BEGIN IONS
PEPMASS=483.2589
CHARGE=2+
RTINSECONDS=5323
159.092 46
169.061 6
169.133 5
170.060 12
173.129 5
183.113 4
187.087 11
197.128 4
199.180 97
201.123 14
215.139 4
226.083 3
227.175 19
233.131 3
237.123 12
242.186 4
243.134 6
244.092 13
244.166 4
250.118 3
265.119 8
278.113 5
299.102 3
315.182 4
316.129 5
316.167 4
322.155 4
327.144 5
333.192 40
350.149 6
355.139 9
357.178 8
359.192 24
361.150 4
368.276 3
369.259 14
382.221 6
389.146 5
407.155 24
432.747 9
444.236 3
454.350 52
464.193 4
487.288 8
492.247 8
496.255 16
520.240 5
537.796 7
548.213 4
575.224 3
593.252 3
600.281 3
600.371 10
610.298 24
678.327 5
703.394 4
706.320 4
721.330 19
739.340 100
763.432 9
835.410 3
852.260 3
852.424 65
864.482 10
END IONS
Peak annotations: y2 333.192, y3 496.255, y4 610.298, y5 739.340, y6 852.424, b2 227.175, y2-H2O 315.182, y2-NH3 316.167, y5-H2O 721.330, a2 199.180, int LE-CO 215.139, int EN-H2O 226.083, int LE 243.134, int EN 244.092, int NY-CO 250.118, int NY 278.113, int YW-CO 322.155, int YW 350.149, int LEN 357.178, int ENY-H2O 389.146, int ENY 407.155, int NYW 464.193, int LENY 520.240, immonium W 159.092
Proposed peptides:
1) LLENYWK	99%
Mods: none
Molecular formula: C47H68N10O12
Precursor mass error: +1.5 ppm
Backbone bonds with an ion: 5 of 6
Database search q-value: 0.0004
Neutral mass: 964.503 Da
Order not shown by the fragments: W6-K7

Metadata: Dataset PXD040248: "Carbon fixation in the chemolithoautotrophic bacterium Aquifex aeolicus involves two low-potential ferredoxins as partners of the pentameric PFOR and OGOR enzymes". Sample organism: Aquifex aeolicus. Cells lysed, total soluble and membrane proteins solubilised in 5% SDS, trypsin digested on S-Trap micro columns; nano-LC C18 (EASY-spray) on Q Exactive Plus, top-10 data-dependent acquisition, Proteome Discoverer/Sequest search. Conditions of this sample: strain: VF5; material: cells; medium: SME mineral medium with H2/CO2 and thiosulfate; time: late exponential phase; extract: soluble fraction. For digestion, trypsin was used. Note that fragmentation was by HCD.